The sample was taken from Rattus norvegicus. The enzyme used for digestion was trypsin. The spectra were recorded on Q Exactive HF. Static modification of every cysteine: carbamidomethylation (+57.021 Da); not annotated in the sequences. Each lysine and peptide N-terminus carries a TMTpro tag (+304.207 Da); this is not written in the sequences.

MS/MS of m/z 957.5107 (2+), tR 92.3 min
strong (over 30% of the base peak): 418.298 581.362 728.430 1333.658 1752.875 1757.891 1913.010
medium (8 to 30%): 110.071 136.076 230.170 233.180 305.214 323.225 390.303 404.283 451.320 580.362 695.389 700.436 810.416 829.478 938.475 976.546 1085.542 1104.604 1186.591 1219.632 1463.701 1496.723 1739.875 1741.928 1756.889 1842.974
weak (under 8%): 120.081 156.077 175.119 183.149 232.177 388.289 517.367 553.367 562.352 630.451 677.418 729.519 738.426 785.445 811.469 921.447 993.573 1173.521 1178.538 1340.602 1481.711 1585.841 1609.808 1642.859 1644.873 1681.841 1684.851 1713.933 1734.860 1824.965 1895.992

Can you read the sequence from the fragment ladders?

Charge 2+ and m/z 957.5107 put the neutral mass of the precursor at 1913.007 Da.

In the y series, reading runs from the C-terminus and begins at water plus a proton (19.018):
y1 451.320: +432.302 = K(+304.21)
y2 580.362: +129.042 = E
y3 695.389: +115.027 = D
y4 810.416: +115.027 = D
y5 938.475: +128.059 = Q
y6 1085.542: +147.067 = F
y7 1186.591: +101.049 = T
y8 1333.658: +147.067 = F
y9 1496.723: +163.065 = Y
Final y -> MH+: 417.29 = L/I with the terminal +304.21

b ions, from the N-terminus, starting at a proton (1.007):
b1 418.298: +417.291 = L/I with the terminal +304.21
b2 581.362: +163.064 = Y
b3 728.430: +147.068 = F
b4 829.478: +101.048 = T
b5 976.546: +147.068 = F
b6 1104.604: +128.058 = Q
b7 1219.632: +115.028 = D
b9 1463.701: +244.069 = perhaps D + E, or M(+15.99) + P (order unknown)
What is left from the last b ion to MH+ less water: 432.30 = K(+304.21)

Match = LYFTFQDDEK, mass (calc.) = 1913.007 Da. The masses do not tell L from I, so that choice is not read from the ladders.

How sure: very high, 99%
Peak assignments:
120.081: immonium F
136.076: immonium Y
305.214: tag ion
390.303: a1
418.298: b1
451.320: y1
553.367: a2
562.352: y2-H2O
580.362: y2
581.362: b2
695.389: y3
700.436: a3
728.430: b3
810.416: y4
811.469: b4-H2O
829.478: b4
921.447: y5-NH3
938.475: y5
976.546: b5
1085.542: y6
1104.604: b6
1186.591: y7
1219.632: b7
1333.658: y8
1463.701: b9
1496.723: y9